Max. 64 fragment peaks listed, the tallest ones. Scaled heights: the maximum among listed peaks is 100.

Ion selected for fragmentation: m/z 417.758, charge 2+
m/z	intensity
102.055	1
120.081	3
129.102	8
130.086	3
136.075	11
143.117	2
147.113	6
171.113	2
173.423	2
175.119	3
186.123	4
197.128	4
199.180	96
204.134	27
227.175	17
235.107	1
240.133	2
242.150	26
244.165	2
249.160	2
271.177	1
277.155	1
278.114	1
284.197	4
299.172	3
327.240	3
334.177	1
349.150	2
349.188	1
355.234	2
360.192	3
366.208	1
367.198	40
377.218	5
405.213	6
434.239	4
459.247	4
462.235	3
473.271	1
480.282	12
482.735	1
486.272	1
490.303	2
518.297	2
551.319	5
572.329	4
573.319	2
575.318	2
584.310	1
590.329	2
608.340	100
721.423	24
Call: LLGALYGK
P(correct): 99%
Chemical formula: C40H67N9O10; Share of listed intensity explained: 87%; Observed mass: 833.501 Da
Peaks accounted for:
y1-18 129.102
y1-17 130.086
imm(Y) 136.075
int. LG-28 143.117
y1 147.113
int. LG 171.113
y2-18 186.123
a2 199.180
y2 204.134
b2 227.175
int. LGA 242.150
int. LY-28 249.160
int. LY 277.155
b3 284.197
a4 327.240
int. LYG 334.177
y3-18 349.188
b4 355.234
y3 367.198
int. GALY 405.213
y4 480.282
y5 551.319
y6 608.340
y7 721.423

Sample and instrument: Sample details: material: cell lysate; treatment: vehicle (DMSO); time: 4 h. The digestion used trypsin. The experiment used Orbitrap Fusion as its mass spectrometer.